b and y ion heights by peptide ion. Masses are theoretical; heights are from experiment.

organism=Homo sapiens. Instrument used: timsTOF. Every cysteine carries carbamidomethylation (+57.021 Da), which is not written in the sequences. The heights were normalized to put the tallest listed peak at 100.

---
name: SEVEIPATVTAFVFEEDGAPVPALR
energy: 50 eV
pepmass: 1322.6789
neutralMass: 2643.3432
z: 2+
mz: [445.193,456.293,558.277,652.414,655.330,780.473,827.415,926.483,1024.542,1098.568,1153.585,1300.653,1344.705,1546.790]
int: [100,74,28,63,21,38,32,23,50,30,72,82,52,15]
ion: ["b4","y4","b5","y6","b6","y8","b8","b9","y10","b11","y11","y12","b13","y14"]

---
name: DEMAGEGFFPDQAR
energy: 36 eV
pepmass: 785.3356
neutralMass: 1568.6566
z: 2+
mz: [245.077,374.215,376.117,447.154,489.242,504.176,586.294,633.218,690.240,733.363,837.308,880.431,937.453,984.377,1066.495,1081.430,1123.517,1194.554,1324.515,1325.594]
int: [35,22,45,31,21,23,100,36,17,43,15,20,55,9,11,16,17,14,8,17]
ion: ["b2","y3","b3","b4","y4","b5","y5","b6","b7","y6","b8","y7","y8","b9","y9","b10","y10","y11","b12","y12"]

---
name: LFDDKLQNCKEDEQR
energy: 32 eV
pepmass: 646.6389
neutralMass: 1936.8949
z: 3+
mz: [303.178,376.187,432.220,482.711,491.214,547.247,603.762,619.309,631.814,660.304,676.290,696.335,724.352,732.393,781.865,804.385,818.370,839.378,912.913,974.494,1078.458,1134.525,1206.517]
int: [77,24,56,70,38,61,50,38,59,53,82,50,100,36,81,42,81,86,64,26,52,70,45]
ion: ["y2","b3","y3","y7 2+","b4","y4","y9 2+","b5","b10 2+","y10 2+","y5","b11 2+","y11 2+","b6","y12 2+","y6","b13 2+","y13 2+","y14 2+","b8","y8","b9","y9"]

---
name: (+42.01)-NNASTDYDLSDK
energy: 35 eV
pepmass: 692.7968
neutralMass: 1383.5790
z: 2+
mz: [262.140,271.104,342.141,349.172,429.173,462.256,530.221,577.283,645.247,740.346,855.373,923.338,956.421,1043.453,1114.490,1228.533]
int: [55,33,32,58,39,40,28,50,50,42,80,17,100,81,67,22]
ion: ["y2","b2","b3","y3","b4","y4","b5","y5","b6","y6","y7","b8","y8","y9","y10","y11"]

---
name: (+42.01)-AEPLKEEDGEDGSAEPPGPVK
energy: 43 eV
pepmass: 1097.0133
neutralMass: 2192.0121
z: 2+
mz: [594.361,710.372,839.415,954.441,1011.463,1239.585]
int: [77,57,81,100,29,40]
ion: ["y6","b6","b7","b8","b9","y13"]

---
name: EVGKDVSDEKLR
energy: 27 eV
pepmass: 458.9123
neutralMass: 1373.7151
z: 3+
mz: [273.174,288.203,330.687,374.203,416.298,423.738,481.251,529.262,545.299,545.341,573.809,623.344,628.330,660.367,715.362,747.400,830.389,846.468,959.432,961.495]
int: [38,45,52,42,26,42,13,57,27,16,100,31,58,58,15,74,24,21,8,49]
ion: ["y4 2+","y2","y5 2+","y6 2+","y3","y7 2+","y8 2+","b5","y9 2+","y4","y10 2+","y11 2+","b6","y5","b7","y6","b8","y7","b9","y8"]

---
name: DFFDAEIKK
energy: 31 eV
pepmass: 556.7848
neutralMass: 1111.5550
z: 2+
mz: [263.103,275.208,388.292,517.334,525.198,588.372,596.235,703.398,850.467,966.457,997.535]
int: [44,18,11,14,20,5,7,65,100,13,7]
ion: ["b2","y2","y3","y4","b4","y5","b5","y6","y7","b8","y8"]

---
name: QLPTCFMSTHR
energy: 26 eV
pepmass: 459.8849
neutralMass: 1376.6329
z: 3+
mz: [312.178,413.226,469.702,500.258,520.226,568.752,600.281,625.294,631.298,747.349,778.366,878.390,938.397,1039.445]
int: [26,38,100,76,57,45,39,94,72,19,58,42,47,22]
ion: ["y2","y3","y7 2+","y4","y8 2+","y9 2+","b5","y10 2+","y5","b6","y6","b7","y7","y8"]

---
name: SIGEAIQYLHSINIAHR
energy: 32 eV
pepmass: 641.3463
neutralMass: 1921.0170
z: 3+
mz: [201.123,312.178,383.215,387.187,458.225,474.262,496.299,530.804,571.309,610.342,612.336,676.365,723.426,732.907,768.426,810.458,832.947,861.458,862.430,947.517,975.515,1060.601,1223.664,1351.723]
int: [20,15,10,5,7,22,10,16,11,11,9,29,9,25,12,18,13,100,18,25,3,11,7,6]
ion: ["b2","y2","y3","b4","b5","y8 2+","y4","y9 2+","b6","y5","y10 2+","y11 2+","y6","y12 2+","y13 2+","y7","y14 2+","y15 2+","b8","y8","b9","y9","y10","y11"]

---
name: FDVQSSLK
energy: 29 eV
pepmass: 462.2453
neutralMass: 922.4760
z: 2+
mz: [260.197,263.103,347.229,362.171,434.261,490.230,562.320,577.262,661.388,776.415,777.378]
int: [88,36,55,14,40,13,61,13,49,100,41]
ion: ["y2","b2","y3","b3","y4","b4","y5","b5","y6","y7","b7"]

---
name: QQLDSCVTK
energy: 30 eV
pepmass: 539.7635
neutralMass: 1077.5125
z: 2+
mz: [248.160,257.124,347.229,370.208,485.235,507.260,572.267,594.292,709.319,732.298,822.403,932.414,950.461]
int: [97,64,60,44,45,65,62,69,100,70,80,29,31]
ion: ["y2","b2","y3","b3","b4","y4","b5","y5","y6","b6","y7","b8","y8"]

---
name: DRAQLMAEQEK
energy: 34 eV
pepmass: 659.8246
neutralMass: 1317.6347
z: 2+
mz: [343.172,404.214,471.231,533.257,584.315,604.294,715.356,735.334,786.393,848.418,915.435,1043.494,1172.536]
int: [37,21,33,30,100,46,22,33,48,39,15,33,30]
ion: ["b3","y3","b4","y4","b5","y5","b6","y6","b7","y7","b8","b9","b10"]

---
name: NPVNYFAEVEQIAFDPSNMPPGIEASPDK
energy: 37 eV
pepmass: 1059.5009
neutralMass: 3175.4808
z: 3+
mz: [359.193,446.225,505.761,588.278,646.304,720.345,735.346,777.859,806.383,851.393,886.912,913.463,935.426,1010.515,1034.494,1072.004,1141.556,1163.537,1221.578,1255.599,1291.595,1342.631,1376.644,1404.679,1439.683,1475.717,1554.710]
int: [79,80,61,100,81,66,37,27,41,59,38,30,42,32,19,23,25,28,21,45,22,42,59,21,49,51,39]
ion: ["y3","y4","y10 2+","b5","y6","y14 2+","b6","y15 2+","b7","y16 2+","y17 2+","y9","b8","y10","b9","y20 2+","y11","b10","y23 2+","y12","b11","y13","y25 2+","b12","y14","b13","y15"]